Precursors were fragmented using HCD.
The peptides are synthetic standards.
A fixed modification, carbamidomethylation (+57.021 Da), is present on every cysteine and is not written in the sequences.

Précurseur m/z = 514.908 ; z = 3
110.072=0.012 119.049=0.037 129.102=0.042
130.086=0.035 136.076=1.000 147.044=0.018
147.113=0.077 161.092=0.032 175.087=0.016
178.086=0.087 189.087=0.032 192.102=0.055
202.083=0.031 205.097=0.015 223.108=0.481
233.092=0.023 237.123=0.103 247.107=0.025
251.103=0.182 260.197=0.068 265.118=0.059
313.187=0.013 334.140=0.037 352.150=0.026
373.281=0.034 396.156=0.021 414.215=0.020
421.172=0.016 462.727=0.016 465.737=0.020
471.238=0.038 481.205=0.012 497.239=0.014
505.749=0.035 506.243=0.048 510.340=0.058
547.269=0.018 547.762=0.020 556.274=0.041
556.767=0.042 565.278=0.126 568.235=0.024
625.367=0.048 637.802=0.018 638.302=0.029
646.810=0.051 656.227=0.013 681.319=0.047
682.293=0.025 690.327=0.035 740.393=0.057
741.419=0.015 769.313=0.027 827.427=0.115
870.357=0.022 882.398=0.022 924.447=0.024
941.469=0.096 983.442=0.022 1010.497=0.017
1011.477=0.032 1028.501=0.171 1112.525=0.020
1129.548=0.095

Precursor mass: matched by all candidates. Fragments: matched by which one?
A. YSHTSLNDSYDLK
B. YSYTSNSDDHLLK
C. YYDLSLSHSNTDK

Answer: B
The b and y ion matches total 5 for A, 17 for B and 2 for C.

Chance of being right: 0.99
Identified fragments: Imm-H (110.072); y1-H2O (129.102); y1-NH3 (130.086); Imm-Y (136.076); y1 (147.113); internal TS-CO (161.092); internal TS (189.087); internal SN (202.083); a2 (223.108); b2-H2O (233.092); internal YT-CO (237.123); internal YT-H2O (247.107); b2 (251.103); y2 (260.197); internal YT (265.118); y5++ (313.187); internal SYT-H2O (334.140); internal SYT (352.150); y3 (373.281); b3-H2O (396.156); y7++ (414.215); y8-NH3++ (462.727); y8++ (471.238); internal DDHL (481.205); y9-H2O++ (505.749); y9-NH3++ (506.243); y4 (510.340); y10-H2O++ (556.274); y10-NH3++ (556.767); y10++ (565.278); y5 (625.367); y11-H2O++ (637.802); y11-NH3++ (638.302); y11++ (646.810); y12-H2O++ (681.319); y12++ (690.327); y6 (740.393); y7 (827.427); y8-NH3 (924.447); y8 (941.469); y9-H2O (1010.497); y9-NH3 (1011.477); y9 (1028.501); y10-NH3 (1112.525); y10 (1129.548)